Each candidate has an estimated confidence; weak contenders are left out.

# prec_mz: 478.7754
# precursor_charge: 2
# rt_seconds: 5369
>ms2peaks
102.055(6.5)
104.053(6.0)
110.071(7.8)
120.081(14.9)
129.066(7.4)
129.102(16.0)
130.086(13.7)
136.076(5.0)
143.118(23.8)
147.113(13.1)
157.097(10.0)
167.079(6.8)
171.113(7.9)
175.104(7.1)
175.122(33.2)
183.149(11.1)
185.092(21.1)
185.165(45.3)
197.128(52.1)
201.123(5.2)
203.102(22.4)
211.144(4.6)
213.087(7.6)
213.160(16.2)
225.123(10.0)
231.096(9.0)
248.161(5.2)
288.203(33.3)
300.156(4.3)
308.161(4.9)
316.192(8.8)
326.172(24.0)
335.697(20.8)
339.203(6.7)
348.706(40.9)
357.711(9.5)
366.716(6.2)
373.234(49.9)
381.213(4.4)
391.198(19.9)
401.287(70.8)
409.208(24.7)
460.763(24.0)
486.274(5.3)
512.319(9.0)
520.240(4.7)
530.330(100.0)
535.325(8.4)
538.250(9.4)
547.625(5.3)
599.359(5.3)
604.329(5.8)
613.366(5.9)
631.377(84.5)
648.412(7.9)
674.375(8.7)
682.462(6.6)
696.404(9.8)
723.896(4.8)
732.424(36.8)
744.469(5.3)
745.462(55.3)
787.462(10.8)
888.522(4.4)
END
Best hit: [Gln->pyro-Glu]-QITTELLR
Estimated probability: 99%
PTMs: cyclisation to pyroglutamate on the N-terminus | Calculated monoisotopic mass: 955.5338 Da | Precursor error: +2.5 ppm | Matched intensity: 49% | Order not fixed by the main ion series: Q1-I2, L7-R8
Labelled peaks:
y2: 288.203
y3: 401.287
y4: 530.330
y5: 631.377
y5 2+: 316.192
y6: 732.424
y6 2+: 366.716
b2: 225.123
b3: 326.172
y4-H2O: 512.319
y5-H2O: 613.366
y6-H2O 2+: 357.711
b3-H2O: 308.161
b4-H2O: 409.208
b5-H2O: 538.250
a2: 197.128
internal TT-H2O: 185.092
internal TT: 203.102
internal TE-H2O: 213.087
internal TE: 231.096
Imm-E: 102.055

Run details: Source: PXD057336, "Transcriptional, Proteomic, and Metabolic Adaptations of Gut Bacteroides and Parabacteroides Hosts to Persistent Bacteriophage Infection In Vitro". The enzyme used for digestion was trypsin. Fragmentation was carried out by HCD, with Orbitrap Exploris 480 as the instrument.